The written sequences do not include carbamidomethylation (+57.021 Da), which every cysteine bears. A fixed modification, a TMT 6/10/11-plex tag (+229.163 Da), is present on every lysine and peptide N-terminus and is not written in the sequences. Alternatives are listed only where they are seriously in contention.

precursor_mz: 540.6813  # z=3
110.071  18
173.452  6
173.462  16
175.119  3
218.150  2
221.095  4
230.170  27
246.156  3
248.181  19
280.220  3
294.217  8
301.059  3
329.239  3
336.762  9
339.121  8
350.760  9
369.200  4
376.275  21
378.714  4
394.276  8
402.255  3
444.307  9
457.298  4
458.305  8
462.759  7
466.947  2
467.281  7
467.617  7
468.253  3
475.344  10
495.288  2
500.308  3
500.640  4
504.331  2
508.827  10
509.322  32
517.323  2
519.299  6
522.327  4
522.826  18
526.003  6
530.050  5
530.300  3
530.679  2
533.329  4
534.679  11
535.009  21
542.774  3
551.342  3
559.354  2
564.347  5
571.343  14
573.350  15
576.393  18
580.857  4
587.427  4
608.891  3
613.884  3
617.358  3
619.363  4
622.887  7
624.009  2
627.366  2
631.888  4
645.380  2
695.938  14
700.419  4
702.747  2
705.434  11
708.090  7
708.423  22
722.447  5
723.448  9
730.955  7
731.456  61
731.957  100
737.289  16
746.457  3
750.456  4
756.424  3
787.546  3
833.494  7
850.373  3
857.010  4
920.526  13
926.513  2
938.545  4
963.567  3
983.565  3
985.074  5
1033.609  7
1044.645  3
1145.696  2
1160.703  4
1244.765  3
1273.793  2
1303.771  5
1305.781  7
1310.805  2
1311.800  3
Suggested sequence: KISQETVK
How sure: very high
Other contenders: none
Modified residues: only the fixed ones | Mass error: -0.4 ppm | Matched intensity: 29% | Bonds covered: 7 of 7
Peak labels: cleaved tag (230.170), prec-NH3+++ (535.009), y1+ (376.275), b5++ (522.826), y3+ (576.393), b6++ (573.350), y6+ (920.526), prec-H2O+++ (534.679), y4+ (705.434), y2+ (475.344), b2++ (350.760), b4++ (458.305), b3++ (394.276), b1++ (294.217), y7+ (1033.609), y5+ (833.494), b7++ (622.887), b6-H2O++ (564.347), b1+ (587.427), b7-H2O++ (613.884), b3+ (787.546), b7+ (1244.765), b5+ (1044.645), b6+ (1145.696)

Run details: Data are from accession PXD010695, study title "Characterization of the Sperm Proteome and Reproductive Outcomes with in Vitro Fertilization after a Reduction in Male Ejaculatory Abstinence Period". Sample organism: Homo sapiens. Experimental condition: material: sperm from semen; clinical group: normal. Cleaved with trypsin. For these measurements the instrument was Orbitrap Fusion and fragmentation was done by HCD.